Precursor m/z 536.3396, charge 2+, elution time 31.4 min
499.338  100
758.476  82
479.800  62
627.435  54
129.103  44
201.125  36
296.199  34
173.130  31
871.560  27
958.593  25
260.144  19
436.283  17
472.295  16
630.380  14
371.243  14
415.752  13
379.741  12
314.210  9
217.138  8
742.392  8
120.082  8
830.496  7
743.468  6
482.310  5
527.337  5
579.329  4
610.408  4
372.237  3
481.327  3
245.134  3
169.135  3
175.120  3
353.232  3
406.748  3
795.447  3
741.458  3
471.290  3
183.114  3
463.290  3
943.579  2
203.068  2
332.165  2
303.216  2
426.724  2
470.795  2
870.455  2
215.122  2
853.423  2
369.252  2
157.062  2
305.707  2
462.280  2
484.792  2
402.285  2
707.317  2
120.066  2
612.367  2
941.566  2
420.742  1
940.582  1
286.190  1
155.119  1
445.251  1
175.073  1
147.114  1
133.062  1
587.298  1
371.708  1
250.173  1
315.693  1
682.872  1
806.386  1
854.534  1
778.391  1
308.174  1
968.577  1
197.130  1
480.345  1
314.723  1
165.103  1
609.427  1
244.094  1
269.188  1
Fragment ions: y1 +K at 147.114 | y2 +R at 303.216 | y3 +V at 402.285 | y4 +P at 499.338 | y4²⁺ at 250.173 | y5 +K at 627.435 | y6 +M at 758.476 | y6²⁺ at 379.741 | y7 +I at 871.560 | y7²⁺ at 436.283 | y8 +S at 958.593 | y8²⁺ at 479.800 | b2 +IS at 201.125 | b3 +I at 314.210 | b4 +M at 445.251 | b8²⁺ at 463.290 | y1-H2O at 129.103 | y2-NH3 at 286.190 | y4-H2O at 481.327 | y4-NH3 at 482.310 | y5-NH3 at 610.408 | y5-NH3²⁺ at 305.707 | y7-NH3 at 854.534 | y8-H2O at 940.582 | y8-NH3 at 941.566 | y8-H2O²⁺ at 470.795 | y8-NH3²⁺ at 471.290 | b2-H2O at 183.114 | b3-H2O at 296.199 | a2 at 173.130 | prec-H2O²⁺ at 527.337 | internal PV-CO at 169.135 | internal PV at 197.130 | internal IM-CO at 217.138 | internal IM at 245.134 | internal MK at 260.144 | internal SIM at 332.165 | internal PVR at 353.232
Peptide call: ISIMKPVRK (0.99)
Formula: C48H90N14O11S
Calculated monoisotopic mass: 1070.6634 Da
Mass error: +1.1 ppm
Backbone bonds with an ion: 8 of 8
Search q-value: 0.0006

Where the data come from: The peptides come from proteins digested with trypsin. The measurements used Orbitrap Exploris 480 as the mass spectrometer and HCD for fragmentation.